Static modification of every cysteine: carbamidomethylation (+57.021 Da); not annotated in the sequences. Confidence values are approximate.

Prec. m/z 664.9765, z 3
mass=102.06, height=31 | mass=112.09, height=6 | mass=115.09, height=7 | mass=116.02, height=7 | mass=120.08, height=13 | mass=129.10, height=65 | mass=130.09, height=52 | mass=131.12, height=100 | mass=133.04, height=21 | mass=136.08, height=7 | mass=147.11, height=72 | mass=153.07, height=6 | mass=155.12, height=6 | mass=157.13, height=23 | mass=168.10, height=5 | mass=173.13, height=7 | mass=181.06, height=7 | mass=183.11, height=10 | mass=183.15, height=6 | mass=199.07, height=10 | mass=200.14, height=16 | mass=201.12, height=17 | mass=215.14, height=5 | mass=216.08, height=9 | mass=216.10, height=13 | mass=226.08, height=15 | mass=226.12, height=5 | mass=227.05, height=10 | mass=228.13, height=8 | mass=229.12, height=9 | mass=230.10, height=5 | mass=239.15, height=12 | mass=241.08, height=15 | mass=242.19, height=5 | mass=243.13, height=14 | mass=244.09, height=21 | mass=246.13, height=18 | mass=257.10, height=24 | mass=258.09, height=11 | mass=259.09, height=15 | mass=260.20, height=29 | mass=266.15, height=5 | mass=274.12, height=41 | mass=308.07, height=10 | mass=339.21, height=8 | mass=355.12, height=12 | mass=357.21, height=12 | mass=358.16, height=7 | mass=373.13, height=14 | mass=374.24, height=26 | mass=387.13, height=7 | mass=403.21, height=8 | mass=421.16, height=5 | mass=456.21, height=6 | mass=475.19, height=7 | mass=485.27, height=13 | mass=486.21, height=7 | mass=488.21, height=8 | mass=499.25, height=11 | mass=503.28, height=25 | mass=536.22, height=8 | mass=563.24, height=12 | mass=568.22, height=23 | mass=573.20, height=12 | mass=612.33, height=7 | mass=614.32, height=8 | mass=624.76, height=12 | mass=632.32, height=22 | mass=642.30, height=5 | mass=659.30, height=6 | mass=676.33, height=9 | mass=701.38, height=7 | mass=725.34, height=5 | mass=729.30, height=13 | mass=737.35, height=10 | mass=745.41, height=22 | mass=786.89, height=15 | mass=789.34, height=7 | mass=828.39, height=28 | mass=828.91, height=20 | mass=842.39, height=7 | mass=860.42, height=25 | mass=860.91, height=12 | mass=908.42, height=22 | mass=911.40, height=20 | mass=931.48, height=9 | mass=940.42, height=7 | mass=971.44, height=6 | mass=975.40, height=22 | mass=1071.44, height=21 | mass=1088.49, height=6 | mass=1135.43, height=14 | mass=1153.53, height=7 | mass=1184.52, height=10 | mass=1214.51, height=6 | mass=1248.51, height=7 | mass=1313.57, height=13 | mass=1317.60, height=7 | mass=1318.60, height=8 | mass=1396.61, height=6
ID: LCM(+15.99)VRPCEADLEENIK - 99%
Molecular formula: C81H137N23O29S3
Calculated mass: 1991.9115 Da
Precursor error: -1.9 ppm
Explained intensity: 46%
Backbone bonds with an ion: 12 of 15
From protein: CCN family member 2 (CCN2, P29279)
Protein positions: 236-251
Taxon: Homo sapiens
Order not fixed by the main ion series: P6-E8, A9-D10
Fragment matches: 147.11 -> y1; 260.20 -> y2; 374.24 -> y3; 503.28 -> y4; 632.32 -> y5; 745.41 -> y6; 931.48 -> y8; 1317.60 -> y11; 659.30 -> y11++; 737.35 -> y12++; 786.89 -> y13++; 940.42 -> y15++; 274.12 -> b2; 421.16 -> b3; 676.33 -> b5; 1248.51 -> b10; 624.76 -> b10++; 129.10 -> y1-H2O; 130.09 -> y1-NH3; 242.19 -> y2-H2O; 357.21 -> y3-NH3; 485.27 -> y4-H2O; 614.32 -> y5-H2O; 908.42 -> y15-CH4SO++; 612.33 -> b5-CH4SO; 1184.52 -> b10-CH4SO; 246.13 -> a2; 355.12 -> int EEN-H2O; 358.16 -> int DLE; 373.13 -> int EEN; 387.13 -> int PCE; 403.21 -> int M(+15.99)VR; 563.24 -> int CM(+15.99)VR; 573.20 -> int PCEAD; 102.06 -> imm E; 112.09 -> imm R-NH3; 133.04 -> imm C(cam); 1318.60 -> y11 isotope

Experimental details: The sample was prepared from Homo sapiens. Recorded for this sample: strain: human umbilical vein endothelial cells (HUVEC); material: cell culture supernatant; extract: secreted proteins; treatment: untreated control; method: data-dependent LC-MS/MS, Q Exactive, label-free. The protease here was trypsin. Fragmentation = HCD.